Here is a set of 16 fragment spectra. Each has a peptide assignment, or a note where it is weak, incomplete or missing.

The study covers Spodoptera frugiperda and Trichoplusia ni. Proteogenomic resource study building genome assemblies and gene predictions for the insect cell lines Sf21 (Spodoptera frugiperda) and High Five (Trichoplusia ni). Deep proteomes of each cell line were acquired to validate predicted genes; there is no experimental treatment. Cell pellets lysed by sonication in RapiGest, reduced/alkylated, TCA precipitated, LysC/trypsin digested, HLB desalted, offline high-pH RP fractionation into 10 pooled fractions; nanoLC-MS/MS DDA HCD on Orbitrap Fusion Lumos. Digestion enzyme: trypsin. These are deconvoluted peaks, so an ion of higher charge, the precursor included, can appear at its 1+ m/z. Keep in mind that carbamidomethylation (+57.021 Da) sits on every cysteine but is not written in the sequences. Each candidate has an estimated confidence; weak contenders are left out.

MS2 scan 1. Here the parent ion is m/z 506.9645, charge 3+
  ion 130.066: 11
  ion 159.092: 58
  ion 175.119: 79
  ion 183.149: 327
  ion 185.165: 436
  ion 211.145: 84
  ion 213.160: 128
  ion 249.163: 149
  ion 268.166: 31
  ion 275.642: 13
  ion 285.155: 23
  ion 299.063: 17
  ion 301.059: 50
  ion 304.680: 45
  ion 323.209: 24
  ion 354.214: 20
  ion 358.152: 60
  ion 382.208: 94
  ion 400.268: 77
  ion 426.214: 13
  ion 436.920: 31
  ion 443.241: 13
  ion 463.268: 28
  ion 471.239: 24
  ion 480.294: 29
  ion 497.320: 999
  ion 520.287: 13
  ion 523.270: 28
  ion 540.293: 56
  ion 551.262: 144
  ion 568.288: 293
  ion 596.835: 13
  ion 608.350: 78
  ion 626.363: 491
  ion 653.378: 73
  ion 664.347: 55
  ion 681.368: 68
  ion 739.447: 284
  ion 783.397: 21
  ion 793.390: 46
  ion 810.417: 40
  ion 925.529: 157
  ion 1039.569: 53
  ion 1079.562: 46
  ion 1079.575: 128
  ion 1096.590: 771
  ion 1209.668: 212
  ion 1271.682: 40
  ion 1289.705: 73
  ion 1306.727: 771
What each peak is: 175.12 y1; 400.27 y3; 497.32 y4; 249.16 y4^2; 626.36 y5; 739.45 y6; 925.53 y7; 463.27 y7^2; 1039.57 y8; 520.29 y8^2; 1096.59 y9; 1209.67 y10; 1306.73 y11; 213.16 b2; 480.29 y4-17; 608.35 y5-18; 304.68 y5-18^2; 1079.56 y9-17; 1289.71 y11-17; 185.17 a2; 183.15 int(LP-28); 211.15 int(LP); 268.17 int(PIG); 285.16 int(IGN); 323.21 int(PPK); 358.15 int(GNW); 382.21 int(PIGN); 471.24 int(IGNW); 568.29 int(PIGNW); 681.37 int(PIGNWI); 159.09 Imm-W
Best match: VLPIGNWIEPPKR, very strong
Mods: none; Formula: C72H115N19O17; Calculated monoisotopic mass: 1517.8718 Da; Share of listed intensity explained: 88%; Neutral mass: 1517.872 Da; Stretches of unproven order: V1-L2, P11-K12

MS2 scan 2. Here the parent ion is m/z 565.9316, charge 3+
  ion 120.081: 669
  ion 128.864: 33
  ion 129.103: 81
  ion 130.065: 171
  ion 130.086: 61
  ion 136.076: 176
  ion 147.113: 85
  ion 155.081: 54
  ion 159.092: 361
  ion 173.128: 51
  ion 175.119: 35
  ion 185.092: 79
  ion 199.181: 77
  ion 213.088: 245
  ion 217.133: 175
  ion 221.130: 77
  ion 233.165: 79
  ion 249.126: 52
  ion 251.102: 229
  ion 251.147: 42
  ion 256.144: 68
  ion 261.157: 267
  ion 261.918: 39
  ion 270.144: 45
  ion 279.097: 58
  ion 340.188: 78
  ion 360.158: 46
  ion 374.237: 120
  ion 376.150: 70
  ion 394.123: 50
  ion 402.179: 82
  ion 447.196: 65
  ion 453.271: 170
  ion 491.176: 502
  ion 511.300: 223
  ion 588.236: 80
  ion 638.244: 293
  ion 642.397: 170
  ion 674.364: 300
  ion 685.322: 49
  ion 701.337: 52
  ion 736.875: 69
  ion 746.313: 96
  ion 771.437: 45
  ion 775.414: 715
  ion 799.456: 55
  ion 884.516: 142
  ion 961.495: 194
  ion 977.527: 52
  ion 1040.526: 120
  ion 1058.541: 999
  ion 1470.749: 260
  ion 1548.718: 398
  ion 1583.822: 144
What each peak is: 147.11 y1; 261.16 y2; 374.24 y3; 511.30 y4; 674.36 y5; 775.41 y6; 961.50 y7; 1058.54 y8; 1548.72 y12; 360.16 b3; 638.24 b5; 129.10 y1-18; 130.09 y1-17; 1040.53 y8-18; 217.13 a2; 185.09 int(PD-28); 213.09 int(PD); 251.10 int(DY-28); 279.10 int(DY); 376.15 int(PDY); 394.12 int(DYD); 402.18 int(TYH); 491.18 int(PDYD); 588.24 int(PDYDP); 120.08 Imm-F; 136.08 Imm-Y; 159.09 Imm-W
Best match: FPDYDPWTYHINK, very strong
Mods: none; Formula: C82H106N18O22; Calculated monoisotopic mass: 1694.7729 Da; Share of listed intensity explained: 75%; Neutral mass: 1694.773 Da; Stretches of unproven order: P2-D3, Y4-D5

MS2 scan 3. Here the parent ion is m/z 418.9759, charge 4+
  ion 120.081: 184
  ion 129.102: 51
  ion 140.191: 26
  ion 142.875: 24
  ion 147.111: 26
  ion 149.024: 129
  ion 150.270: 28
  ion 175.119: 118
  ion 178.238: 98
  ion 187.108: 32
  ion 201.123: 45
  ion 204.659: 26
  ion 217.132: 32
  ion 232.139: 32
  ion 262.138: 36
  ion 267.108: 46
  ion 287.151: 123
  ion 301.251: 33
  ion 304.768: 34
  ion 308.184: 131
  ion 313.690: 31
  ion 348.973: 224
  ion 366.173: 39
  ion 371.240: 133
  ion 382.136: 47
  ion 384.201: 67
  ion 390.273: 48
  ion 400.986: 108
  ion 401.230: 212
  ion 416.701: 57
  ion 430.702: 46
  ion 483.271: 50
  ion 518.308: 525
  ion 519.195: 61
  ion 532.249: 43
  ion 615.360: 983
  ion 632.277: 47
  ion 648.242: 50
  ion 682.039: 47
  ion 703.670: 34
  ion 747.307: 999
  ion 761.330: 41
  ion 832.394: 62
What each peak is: 371.24 y3; 518.31 y4; 615.36 y5; 308.18 y5^2; 366.17 b3; 632.28 b5; 747.31 b6; 430.70 b7^2; 201.12 a2; 267.11 int(EH); 382.14 int(HED); 401.23 int(PFR); 519.20 int(HHED); 120.08 Imm-F
Best match: VEHHEDLVVPFRVP, very strong
Mods: none; Formula: C77H117N21O21; Calculated monoisotopic mass: 1671.8733 Da; Share of listed intensity explained: 67%; Neutral mass: 1671.874 Da; Stretches of unproven order: V1-H3, H4-E5, R12-P14

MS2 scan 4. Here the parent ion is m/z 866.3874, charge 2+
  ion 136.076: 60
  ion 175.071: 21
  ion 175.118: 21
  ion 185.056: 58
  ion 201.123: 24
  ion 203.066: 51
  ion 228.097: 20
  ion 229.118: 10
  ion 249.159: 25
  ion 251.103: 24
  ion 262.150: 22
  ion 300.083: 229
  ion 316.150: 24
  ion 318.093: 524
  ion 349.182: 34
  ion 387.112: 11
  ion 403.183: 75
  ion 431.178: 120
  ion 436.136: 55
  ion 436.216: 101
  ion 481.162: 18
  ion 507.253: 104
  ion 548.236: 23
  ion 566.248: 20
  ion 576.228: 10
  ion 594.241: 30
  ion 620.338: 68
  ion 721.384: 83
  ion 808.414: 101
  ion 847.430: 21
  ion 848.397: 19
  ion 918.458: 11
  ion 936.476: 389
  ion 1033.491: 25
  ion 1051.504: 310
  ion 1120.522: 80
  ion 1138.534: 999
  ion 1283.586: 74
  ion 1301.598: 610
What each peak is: 175.12 y1; 262.15 y2; 349.18 y3; 436.22 y4; 507.25 y5; 620.34 y6; 721.38 y7; 808.41 y8; 936.48 y10; 1051.50 y11; 1138.53 y12; 1301.60 y13; 203.07 b2; 318.09 b3; 431.18 b4; 594.24 b5; 847.43 y9-18; 918.46 y10-18; 1033.49 y11-18; 1120.52 y12-18; 1283.59 y13-18; 185.06 b2-18; 300.08 b3-18; 576.23 b5-18; 175.07 a2; 403.18 a4; 566.25 a5; 201.12 int(DL-28); 229.12 int(DL); 251.10 int(YS); 316.15 int(SDL); 136.08 Imm-Y
Best match: DSDLYSDAGSTLASSSR, very strong
Mods: none; Formula: C69H110N20O32; Calculated monoisotopic mass: 1730.7595 Da; Share of listed intensity explained: 96%; Neutral mass: 1730.760 Da; Stretches of unproven order: D1-S2, A8-G9

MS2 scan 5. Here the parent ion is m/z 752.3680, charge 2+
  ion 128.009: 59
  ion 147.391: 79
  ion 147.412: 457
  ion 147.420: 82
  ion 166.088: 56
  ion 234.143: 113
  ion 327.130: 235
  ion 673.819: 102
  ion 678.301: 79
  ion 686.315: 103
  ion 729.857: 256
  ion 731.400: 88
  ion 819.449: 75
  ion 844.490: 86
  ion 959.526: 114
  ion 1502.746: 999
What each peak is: 234.14 y2; 731.40 y7; 844.49 y8; 959.53 y9; 327.13 b3-18
Best match: ETNAEDINNAVVSK, strong
Mods: none; Formula: C61H102N18O26; Calculated monoisotopic mass: 1502.7213 Da; Share of listed intensity explained: 21%; Neutral mass: 1502.721 Da; Stretches of unproven order: E1-E5, N8-V12, S13-K14

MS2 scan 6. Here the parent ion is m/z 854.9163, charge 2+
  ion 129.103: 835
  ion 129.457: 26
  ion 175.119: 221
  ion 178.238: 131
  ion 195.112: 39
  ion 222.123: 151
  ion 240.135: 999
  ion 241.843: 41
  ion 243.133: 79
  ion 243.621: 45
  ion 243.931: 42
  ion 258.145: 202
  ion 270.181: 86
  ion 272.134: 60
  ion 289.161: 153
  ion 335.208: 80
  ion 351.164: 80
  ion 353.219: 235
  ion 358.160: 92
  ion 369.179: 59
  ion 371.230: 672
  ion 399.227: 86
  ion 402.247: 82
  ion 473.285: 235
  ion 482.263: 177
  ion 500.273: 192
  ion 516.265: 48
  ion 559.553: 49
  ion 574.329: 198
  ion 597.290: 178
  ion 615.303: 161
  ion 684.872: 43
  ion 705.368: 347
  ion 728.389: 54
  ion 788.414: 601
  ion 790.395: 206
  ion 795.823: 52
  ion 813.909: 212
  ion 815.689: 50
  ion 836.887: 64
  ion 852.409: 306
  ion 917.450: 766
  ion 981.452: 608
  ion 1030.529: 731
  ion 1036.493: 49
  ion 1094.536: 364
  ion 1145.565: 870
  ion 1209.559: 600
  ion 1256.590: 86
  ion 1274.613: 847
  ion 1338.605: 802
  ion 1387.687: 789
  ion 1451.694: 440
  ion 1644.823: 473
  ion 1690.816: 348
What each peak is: 175.12 y1; 289.16 y2; 402.25 y3; 473.29 y4; 574.33 y5; 705.37 y6; 852.41 y7; 981.45 y8; 1094.54 y9; 1209.56 y10; 1338.61 y11; 1451.69 y12; 790.40 y13^2; 258.15 b2; 371.23 b3; 500.27 b4; 615.30 b5; 728.39 b6; 272.13 y2-17; 788.41 y7-64; 917.45 y8-64; 1145.57 y10-64; 1274.61 y11-64; 1387.69 y12-64; 240.14 b2-18; 353.22 b3-18; 482.26 b4-18; 597.29 b5-18; 243.13 int(LE); 358.16 int(LED)
Best match: EKLEDLEM(ox)MTALNR, strong; alternatively EKLEDLEMM(ox)TALNR, very weak
Same sequence; the site is what is uncertain.
Mods: oxidation on M8; Formula: C70H121N19O26S2; Calculated monoisotopic mass: 1707.8172 Da; Share of listed intensity explained: 75%; Neutral mass: 1707.818 Da; Stretches of unproven order: none

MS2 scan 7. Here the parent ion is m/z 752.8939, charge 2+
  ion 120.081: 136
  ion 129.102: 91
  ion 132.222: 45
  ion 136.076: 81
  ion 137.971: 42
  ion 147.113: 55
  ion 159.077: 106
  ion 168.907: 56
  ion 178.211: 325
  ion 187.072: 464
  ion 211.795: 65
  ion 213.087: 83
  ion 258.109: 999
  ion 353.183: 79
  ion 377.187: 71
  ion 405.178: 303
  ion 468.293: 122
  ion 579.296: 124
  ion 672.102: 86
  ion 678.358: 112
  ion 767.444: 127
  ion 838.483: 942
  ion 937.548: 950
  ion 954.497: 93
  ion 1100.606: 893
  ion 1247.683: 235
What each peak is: 147.11 y1; 468.29 y4; 767.44 y7; 838.48 y8; 937.55 y9; 1100.61 y10; 1247.68 y11; 187.07 b2; 258.11 b3; 405.18 b4; 129.10 y1-18; 159.08 a2; 120.08 Imm-F; 136.08 Imm-Y
Best match: DAAFYVAEVAHALK, very strong
Mods: none; Formula: C70H105N17O20; Calculated monoisotopic mass: 1503.7722 Da; Share of listed intensity explained: 82%; Neutral mass: 1503.773 Da; Stretches of unproven order: D1-A2, E8-A10, H11-L13

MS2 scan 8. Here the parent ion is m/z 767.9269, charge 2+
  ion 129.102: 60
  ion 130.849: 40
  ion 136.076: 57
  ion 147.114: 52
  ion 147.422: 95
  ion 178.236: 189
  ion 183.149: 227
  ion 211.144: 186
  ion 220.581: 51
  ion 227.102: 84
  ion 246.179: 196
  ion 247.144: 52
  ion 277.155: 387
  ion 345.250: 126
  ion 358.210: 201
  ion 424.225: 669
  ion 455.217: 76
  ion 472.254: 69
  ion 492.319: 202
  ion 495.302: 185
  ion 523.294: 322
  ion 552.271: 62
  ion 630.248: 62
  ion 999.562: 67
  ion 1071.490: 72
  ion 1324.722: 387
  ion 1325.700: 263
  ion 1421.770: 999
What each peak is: 147.11 y1; 358.21 y3; 472.25 y4; 999.56 y9; 1324.72 y12; 1421.77 y13; 211.14 b2; 129.10 y1-18; 183.15 a2; 455.22 int(PEVE); 552.27 int(PPEVE)
Best match: LPPEVEVTVVNPNK, strong
Mods: none; Formula: C69H115N17O22; Calculated monoisotopic mass: 1533.8403 Da; Share of listed intensity explained: 44%; Neutral mass: 1533.839 Da; Stretches of unproven order: P3-V5, E6-V10, P12-N13

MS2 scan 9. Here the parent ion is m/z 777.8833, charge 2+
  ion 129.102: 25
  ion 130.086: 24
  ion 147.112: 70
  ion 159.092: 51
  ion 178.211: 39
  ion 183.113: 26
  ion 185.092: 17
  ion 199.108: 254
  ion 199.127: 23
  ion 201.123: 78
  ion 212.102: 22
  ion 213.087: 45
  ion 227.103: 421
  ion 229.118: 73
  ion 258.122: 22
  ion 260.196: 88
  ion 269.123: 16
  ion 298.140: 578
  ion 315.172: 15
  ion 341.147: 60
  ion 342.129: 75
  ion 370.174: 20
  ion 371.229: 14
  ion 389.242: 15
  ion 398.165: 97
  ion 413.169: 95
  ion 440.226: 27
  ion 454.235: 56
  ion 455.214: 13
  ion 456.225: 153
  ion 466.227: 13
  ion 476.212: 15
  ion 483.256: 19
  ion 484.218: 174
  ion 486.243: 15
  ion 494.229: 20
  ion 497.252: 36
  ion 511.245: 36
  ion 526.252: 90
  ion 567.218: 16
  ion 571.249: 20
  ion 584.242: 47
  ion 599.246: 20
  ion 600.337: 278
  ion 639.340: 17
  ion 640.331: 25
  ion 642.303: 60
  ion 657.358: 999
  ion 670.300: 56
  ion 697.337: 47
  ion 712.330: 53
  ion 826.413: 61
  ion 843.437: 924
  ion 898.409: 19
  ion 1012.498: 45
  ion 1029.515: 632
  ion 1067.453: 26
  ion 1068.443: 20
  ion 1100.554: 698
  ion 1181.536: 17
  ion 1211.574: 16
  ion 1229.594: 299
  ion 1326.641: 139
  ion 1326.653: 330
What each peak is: 147.11 y1; 260.20 y2; 389.24 y3; 600.34 y5; 657.36 y6; 843.44 y7; 1029.52 y8; 1100.55 y9; 1229.59 y10; 1326.65 y11; 229.12 b2; 455.21 b4; 526.25 b5; 712.33 b6; 898.41 b7; 129.10 y1-18; 130.09 y1-17; 371.23 y3-18; 640.33 y6-17; 826.41 y7-17; 1012.50 y8-17; 201.12 a2; 185.09 int(DP-28); 199.11 int(PE-28); 212.10 int(PN); 213.09 int(DP); 227.10 int(PE); 258.12 int(AW); 269.12 int(GPN); 298.14 int(PEA); 341.15 int(PNE); 342.13 int(DPE); 398.17 int(GPNE); 413.17 int(DPEA); 484.22 int(PEAW); 670.30 int(PEAWW); 159.09 Imm-W
Best match: LDPEAWWGPNELK, very strong
Mods: none; Formula: C73H103N17O21; Calculated monoisotopic mass: 1553.7514 Da; Share of listed intensity explained: 88%; Neutral mass: 1553.752 Da; Stretches of unproven order: L1-D2, P9-N10

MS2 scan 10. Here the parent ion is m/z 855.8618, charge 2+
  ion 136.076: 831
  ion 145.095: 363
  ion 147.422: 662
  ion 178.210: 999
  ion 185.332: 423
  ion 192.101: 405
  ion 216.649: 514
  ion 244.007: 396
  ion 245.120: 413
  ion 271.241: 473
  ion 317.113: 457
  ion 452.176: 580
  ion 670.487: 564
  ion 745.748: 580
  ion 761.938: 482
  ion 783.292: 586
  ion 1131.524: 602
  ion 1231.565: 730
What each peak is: 1231.57 y11; 317.11 b4; 136.08 Imm-Y
Best match: SDGGYTYDTSDM(ox)AAIK, weak
Neutral mass: 1709.709 Da

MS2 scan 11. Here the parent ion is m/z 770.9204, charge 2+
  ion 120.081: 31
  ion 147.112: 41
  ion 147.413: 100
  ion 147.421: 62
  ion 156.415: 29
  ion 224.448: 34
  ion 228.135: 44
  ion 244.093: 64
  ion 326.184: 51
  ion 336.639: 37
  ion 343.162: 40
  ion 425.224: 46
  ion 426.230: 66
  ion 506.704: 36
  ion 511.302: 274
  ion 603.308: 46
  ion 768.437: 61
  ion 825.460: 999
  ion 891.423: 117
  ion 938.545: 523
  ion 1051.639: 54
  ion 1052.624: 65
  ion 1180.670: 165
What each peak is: 511.30 y5; 768.44 y8; 825.46 y9; 938.55 y10; 1051.64 y11; 1180.67 y12; 603.31 b6; 326.18 y3-17; 244.09 b3-18; 343.16 b4-18; 228.14 int(IGG)
Best match: SSSVELIGGTVPAPAR, strong
Mods: none; Formula: C66H113N19O23; Calculated monoisotopic mass: 1539.8257 Da; Share of listed intensity explained: 78%; Neutral mass: 1539.826 Da; Stretches of unproven order: S1-V4, G9-V11, P12-R16

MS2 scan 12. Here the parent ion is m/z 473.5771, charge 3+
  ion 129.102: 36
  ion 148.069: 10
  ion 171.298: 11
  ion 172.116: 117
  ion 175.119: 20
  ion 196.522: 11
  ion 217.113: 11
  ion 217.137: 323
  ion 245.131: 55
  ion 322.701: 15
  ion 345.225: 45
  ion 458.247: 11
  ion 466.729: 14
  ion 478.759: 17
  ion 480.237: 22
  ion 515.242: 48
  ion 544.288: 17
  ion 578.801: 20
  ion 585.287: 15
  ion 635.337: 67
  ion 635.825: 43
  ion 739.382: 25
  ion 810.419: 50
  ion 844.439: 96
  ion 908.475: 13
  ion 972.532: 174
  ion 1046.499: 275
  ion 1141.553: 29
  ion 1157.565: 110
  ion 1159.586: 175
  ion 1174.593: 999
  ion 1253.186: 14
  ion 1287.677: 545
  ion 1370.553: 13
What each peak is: 322.70 y5^2; 972.53 y8; 544.29 y9^2; 1174.59 y10; 1287.68 y11; 245.13 b2; 129.10 y1-18; 1157.57 y10-17; 635.34 y11-18^2; 635.83 y11-17^2; 217.14 a2
Best match: MLSDQAEARRNK, strong
Mods: none; Formula: C56H99N21O20S; Calculated monoisotopic mass: 1417.7096 Da; Share of listed intensity explained: 69%; Neutral mass: 1417.709 Da; Stretches of unproven order: Q5-E7, A8-K12

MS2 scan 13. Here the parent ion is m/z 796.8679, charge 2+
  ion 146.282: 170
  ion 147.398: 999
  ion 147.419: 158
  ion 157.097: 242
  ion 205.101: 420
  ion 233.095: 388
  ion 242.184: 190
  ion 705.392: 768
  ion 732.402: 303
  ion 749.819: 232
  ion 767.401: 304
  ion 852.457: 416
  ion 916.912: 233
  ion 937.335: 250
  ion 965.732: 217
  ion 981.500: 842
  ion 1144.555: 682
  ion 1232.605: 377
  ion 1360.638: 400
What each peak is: 705.39 y7; 852.46 y8; 981.50 y9; 1144.56 y10; 1360.64 y12; 233.10 b2; 205.10 a2
Best match: TMESYEFSTAISAR, strong; alternatively TMESYEFSTALSAR, very weak
I/L variants: identical fragment masses.
Mods: none; Formula: C68H105N17O25S; Calculated monoisotopic mass: 1591.7188 Da; Share of listed intensity explained: 52%; Neutral mass: 1591.721 Da; Stretches of unproven order: T1-M2, E3-S4, S8-R14

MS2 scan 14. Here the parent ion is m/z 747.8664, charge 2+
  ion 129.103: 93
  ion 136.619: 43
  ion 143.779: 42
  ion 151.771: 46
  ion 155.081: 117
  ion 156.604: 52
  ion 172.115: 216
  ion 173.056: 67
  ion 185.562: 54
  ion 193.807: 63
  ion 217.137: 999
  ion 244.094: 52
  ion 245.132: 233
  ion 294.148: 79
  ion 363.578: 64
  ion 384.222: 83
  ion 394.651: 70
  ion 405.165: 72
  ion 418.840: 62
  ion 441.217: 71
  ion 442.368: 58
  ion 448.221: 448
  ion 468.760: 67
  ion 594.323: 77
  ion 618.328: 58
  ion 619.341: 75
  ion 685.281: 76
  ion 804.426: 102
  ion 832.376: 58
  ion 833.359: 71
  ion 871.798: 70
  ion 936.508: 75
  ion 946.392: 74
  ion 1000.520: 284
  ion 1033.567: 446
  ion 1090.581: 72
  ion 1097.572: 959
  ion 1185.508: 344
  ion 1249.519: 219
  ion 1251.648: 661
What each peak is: 294.15 y2; 448.22 y4; 618.33 y6; 1000.52 y10; 1097.57 y11; 1251.65 y13; 173.06 b2; 244.09 b3; 129.10 y1-18; 1033.57 y11-64
Best match: DGAPGPPGLDGLPGM(ox)K, strong
Mods: oxidation on M15; Formula: C64H103N17O22S; Calculated monoisotopic mass: 1493.7184 Da; Share of listed intensity explained: 46%; Neutral mass: 1493.718 Da; Stretches of unproven order: D1-G2, P4-G5, P7-D10, G11-L12, P13-G14, M15-K16

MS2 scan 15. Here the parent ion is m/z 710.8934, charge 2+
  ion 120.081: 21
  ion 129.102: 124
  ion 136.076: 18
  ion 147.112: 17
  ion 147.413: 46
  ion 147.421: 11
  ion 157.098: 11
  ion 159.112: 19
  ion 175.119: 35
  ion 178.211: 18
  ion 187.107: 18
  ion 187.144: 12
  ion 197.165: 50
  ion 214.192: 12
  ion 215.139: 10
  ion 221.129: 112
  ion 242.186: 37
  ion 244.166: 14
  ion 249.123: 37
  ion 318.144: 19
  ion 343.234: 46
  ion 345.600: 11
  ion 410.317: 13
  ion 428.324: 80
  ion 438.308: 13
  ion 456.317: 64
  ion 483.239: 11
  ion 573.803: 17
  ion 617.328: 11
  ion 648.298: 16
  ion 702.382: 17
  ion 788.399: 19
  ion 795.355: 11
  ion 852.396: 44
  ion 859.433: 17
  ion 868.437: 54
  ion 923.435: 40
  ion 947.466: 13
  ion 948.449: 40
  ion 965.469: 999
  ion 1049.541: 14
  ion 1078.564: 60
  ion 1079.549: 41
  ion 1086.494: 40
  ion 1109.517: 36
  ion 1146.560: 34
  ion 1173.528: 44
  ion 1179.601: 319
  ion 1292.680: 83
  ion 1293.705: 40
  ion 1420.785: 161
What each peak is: 175.12 y1; 965.47 y9; 483.24 y9^2; 1078.56 y10; 1179.60 y11; 1292.68 y12; 242.19 b2; 343.23 b3; 456.32 b4; 947.47 y9-18; 948.45 y9-17; 438.31 b4-18; 214.19 a2; 428.32 a4; 702.38 prec-17^2; 1420.79 prec; 187.14 int(LT-28); 215.14 int(LT); 136.08 Imm-Y
Best match: KLTIPSSLGYGER, strong
Mods: none; Formula: C63H105N17O20; Calculated monoisotopic mass: 1419.7722 Da; Share of listed intensity explained: 67%; Neutral mass: 1419.772 Da; Stretches of unproven order: P5-E12

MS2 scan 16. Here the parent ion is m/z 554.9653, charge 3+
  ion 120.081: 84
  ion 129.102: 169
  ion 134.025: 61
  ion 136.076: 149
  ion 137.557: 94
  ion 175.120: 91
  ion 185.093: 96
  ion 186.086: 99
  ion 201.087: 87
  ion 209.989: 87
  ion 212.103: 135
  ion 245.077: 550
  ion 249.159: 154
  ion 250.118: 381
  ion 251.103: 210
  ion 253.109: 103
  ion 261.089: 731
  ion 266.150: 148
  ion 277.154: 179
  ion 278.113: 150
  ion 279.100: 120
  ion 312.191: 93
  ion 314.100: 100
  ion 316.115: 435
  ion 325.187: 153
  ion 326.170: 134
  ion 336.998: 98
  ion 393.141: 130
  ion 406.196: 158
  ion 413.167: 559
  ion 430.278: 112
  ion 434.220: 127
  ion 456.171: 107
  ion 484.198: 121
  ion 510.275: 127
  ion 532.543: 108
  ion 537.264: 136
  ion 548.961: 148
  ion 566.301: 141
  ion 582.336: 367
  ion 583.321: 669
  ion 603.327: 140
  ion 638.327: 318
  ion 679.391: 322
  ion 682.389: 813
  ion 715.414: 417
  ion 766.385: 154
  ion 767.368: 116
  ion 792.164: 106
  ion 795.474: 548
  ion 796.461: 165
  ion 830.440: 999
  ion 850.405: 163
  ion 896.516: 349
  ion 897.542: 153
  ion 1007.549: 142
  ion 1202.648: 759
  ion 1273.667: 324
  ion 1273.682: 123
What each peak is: 583.32 y5; 682.39 y6; 795.47 y7; 896.52 y8; 326.17 b3; 767.37 b7; 129.10 y1-18; 1007.55 y9-17; 850.41 b8-18; 548.96 prec-18^3
Best match: (pyro)-QLTQGQQTLVGHLEK, strong
Mods: cyclisation to pyroglutamate on the N-terminus; Formula: C72H119N21O24; Calculated monoisotopic mass: 1661.8737 Da; Share of listed intensity explained: 23%; Neutral mass: 1661.874 Da; Stretches of unproven order: Q1-T3, Q4-Q7, G11-K15